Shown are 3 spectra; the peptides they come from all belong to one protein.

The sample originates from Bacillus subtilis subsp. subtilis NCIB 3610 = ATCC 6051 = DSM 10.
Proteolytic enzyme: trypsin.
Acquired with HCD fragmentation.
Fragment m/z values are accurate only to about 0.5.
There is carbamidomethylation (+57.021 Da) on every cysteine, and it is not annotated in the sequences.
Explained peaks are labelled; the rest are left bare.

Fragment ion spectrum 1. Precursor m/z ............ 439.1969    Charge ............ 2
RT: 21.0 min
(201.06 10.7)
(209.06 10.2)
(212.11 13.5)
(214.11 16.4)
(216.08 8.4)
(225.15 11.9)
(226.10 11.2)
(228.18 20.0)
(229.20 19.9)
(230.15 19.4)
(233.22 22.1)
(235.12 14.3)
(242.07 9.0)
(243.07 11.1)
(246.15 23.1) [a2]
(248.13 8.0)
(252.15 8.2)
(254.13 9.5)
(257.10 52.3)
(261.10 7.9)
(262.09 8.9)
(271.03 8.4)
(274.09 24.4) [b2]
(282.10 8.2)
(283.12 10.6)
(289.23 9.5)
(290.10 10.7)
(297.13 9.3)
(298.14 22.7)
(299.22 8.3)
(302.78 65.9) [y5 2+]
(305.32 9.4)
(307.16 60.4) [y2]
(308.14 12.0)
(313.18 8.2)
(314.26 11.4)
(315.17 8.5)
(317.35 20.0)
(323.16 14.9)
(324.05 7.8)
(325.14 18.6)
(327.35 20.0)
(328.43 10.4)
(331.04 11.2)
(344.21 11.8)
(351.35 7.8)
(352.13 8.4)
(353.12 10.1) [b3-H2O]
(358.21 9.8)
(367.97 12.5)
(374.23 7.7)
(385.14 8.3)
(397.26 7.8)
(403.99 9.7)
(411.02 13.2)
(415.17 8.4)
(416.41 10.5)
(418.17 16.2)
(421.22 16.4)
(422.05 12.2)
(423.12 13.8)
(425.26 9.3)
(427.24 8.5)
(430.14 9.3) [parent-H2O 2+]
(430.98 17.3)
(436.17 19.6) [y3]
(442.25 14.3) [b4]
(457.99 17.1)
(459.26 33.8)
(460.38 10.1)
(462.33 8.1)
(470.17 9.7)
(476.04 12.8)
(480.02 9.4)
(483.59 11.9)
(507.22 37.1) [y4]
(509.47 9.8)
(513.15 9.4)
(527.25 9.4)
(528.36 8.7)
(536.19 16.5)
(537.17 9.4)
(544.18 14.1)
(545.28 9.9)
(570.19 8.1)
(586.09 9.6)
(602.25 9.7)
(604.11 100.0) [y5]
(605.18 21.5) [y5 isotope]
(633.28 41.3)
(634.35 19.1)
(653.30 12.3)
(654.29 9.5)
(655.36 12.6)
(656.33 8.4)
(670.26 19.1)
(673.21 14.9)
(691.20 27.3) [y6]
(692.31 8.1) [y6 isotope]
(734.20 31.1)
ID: WSPAECK
Match confidence: almost certain
Runners-up: none in contention

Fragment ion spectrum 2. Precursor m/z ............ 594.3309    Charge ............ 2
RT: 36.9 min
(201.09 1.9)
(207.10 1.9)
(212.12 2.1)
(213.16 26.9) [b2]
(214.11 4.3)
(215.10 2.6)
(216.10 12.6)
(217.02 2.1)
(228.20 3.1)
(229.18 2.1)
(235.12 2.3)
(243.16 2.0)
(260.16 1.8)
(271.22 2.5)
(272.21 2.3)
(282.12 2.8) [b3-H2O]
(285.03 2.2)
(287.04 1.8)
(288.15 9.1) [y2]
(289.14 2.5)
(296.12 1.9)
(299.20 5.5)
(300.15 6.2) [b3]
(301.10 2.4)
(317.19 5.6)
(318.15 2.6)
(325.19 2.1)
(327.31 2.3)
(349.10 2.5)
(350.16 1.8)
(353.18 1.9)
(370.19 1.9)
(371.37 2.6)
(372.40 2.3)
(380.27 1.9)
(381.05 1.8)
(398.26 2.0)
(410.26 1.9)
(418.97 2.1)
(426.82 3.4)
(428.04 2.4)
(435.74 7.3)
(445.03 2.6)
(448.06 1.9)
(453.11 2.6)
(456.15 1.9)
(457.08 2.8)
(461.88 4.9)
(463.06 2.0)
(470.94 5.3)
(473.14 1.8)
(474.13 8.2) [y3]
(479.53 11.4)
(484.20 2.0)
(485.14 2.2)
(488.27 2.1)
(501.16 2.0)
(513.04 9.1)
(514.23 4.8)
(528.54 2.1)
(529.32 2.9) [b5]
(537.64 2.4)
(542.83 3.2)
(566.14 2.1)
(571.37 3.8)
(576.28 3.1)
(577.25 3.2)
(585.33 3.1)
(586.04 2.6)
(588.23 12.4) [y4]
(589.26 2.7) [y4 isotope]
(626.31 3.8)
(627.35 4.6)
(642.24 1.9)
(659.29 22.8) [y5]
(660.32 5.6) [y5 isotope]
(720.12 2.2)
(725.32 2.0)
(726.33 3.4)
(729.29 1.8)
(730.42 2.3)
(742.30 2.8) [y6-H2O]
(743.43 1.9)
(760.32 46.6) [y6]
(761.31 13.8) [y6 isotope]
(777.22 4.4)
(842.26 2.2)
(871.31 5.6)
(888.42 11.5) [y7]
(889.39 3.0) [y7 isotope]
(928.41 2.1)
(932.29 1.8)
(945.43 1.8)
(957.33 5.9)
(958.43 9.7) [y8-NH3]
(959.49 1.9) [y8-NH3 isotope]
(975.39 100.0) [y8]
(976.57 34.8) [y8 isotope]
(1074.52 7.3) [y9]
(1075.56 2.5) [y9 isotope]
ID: LVSQTANWLR
Match confidence: almost certain
Runners-up: none in contention

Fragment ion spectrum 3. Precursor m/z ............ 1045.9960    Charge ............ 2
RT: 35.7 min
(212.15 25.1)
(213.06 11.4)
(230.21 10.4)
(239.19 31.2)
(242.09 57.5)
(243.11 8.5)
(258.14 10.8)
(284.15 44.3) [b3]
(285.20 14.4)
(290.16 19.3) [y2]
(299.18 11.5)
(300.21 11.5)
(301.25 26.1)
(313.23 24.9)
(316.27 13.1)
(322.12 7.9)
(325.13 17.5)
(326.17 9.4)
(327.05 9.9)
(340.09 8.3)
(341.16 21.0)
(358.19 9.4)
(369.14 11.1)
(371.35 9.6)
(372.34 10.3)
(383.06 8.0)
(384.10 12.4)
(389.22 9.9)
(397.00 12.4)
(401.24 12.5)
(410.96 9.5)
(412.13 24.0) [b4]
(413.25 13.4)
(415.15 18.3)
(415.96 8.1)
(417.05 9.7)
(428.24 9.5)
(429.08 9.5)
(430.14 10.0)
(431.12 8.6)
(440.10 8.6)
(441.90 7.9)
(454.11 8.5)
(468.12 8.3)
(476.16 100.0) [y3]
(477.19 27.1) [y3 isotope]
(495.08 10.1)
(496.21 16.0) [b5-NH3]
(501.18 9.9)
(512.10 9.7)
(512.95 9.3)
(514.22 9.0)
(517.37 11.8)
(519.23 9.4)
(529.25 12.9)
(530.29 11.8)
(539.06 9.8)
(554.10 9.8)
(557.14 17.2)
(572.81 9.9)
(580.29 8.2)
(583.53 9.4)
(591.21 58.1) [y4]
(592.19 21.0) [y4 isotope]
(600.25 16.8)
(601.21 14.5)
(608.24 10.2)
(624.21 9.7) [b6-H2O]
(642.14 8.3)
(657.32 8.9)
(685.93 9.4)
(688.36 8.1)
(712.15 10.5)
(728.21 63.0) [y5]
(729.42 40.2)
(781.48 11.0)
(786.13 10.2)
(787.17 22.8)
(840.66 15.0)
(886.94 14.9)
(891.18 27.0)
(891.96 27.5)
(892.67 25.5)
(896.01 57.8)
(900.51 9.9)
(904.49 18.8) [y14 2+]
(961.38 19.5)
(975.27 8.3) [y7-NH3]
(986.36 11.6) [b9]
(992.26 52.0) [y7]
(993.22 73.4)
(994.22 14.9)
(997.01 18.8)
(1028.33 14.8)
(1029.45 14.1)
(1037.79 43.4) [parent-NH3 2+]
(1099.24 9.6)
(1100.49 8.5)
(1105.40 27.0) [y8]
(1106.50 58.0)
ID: VAIQTESEQITYHDWDR
Match confidence: almost certain
Runners-up: none in contention

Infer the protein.
Uncharacterized acyl--CoA ligase YhfT (yhfT, O07619).

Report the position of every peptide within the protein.
VAIQTESEQITYHDWDR (18-34), LVSQTANWLR (35-44), WSPAECK (84-90).

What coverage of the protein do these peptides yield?
The peptides include 34 of the 479 residues of the protein (7%).